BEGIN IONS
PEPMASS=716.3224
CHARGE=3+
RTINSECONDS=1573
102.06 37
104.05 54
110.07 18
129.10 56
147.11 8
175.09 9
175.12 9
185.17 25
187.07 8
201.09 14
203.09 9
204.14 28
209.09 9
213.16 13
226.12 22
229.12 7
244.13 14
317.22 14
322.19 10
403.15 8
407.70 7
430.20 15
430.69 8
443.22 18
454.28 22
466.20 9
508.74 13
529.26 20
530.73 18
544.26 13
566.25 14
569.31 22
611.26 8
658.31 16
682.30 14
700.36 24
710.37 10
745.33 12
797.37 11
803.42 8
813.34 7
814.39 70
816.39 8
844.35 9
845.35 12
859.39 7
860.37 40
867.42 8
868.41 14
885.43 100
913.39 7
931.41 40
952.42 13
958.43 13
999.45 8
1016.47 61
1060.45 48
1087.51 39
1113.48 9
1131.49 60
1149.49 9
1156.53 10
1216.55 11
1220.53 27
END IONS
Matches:
* DKGEVESDAEAMANMDHLGK 99%
PTMs: none; Molecular formula: C86H139N25O35S2; Monoisotopic mass: 2145.9307 Da; Explained intensity: 82%; Bonds covered: 15 of 19; Source protein: FMN reductase, NADPH-dependent (DVU_0819, Q72DW0)
What each peak is:
  102.06 immonium E
  104.05 immonium M
  110.07 immonium H
  129.10 y1-H2O
  147.11 y1
  175.09 internal-AM-CO
  187.07 internal-GE
  201.09 internal-AE
  203.09 internal-AM
  204.14 y2
  226.12 b2-H2O
  229.12 internal-EV
  244.13 b2
  317.22 y3
  403.15 internal-ESDA
  407.70 y7²⁺
  430.20 b4
  430.69 b8²⁺
  443.22 y8²⁺
  454.28 y4
  466.20 b9²⁺
  508.74 y9²⁺
  529.26 b5
  530.73 b10²⁺
  544.26 y10²⁺
  566.25 b11²⁺
  569.31 y5
  658.31 b6
  797.37 y7-NH3
  814.39 y7
  859.39 y16²⁺
  860.37 b8
  867.42 y8-H2O
  868.41 y8-NH3
  885.43 y8
  913.39 b9-H2O
  931.41 b9
  952.42 y18²⁺
  999.45 y9-NH3
  1016.47 y9
  1060.45 b10
  1087.51 y10
  1113.48 b11-H2O
  1131.49 b11
  1216.55 y11

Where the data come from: Organisms in this study: Nitratidesulfovibrio vulgaris str. Hildenborough and Methanococcus maripaludis S2. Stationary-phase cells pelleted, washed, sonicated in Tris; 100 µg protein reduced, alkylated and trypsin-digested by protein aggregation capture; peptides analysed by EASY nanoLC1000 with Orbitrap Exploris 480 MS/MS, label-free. Conditions of this sample: material: whole cells; medium: CCMA medium, anaerobic, 37 °C; time: stationary phase. The protein sample was treated with trypsin for digestion. Recorded with HCD fragmentation (instrument: Orbitrap Exploris 480).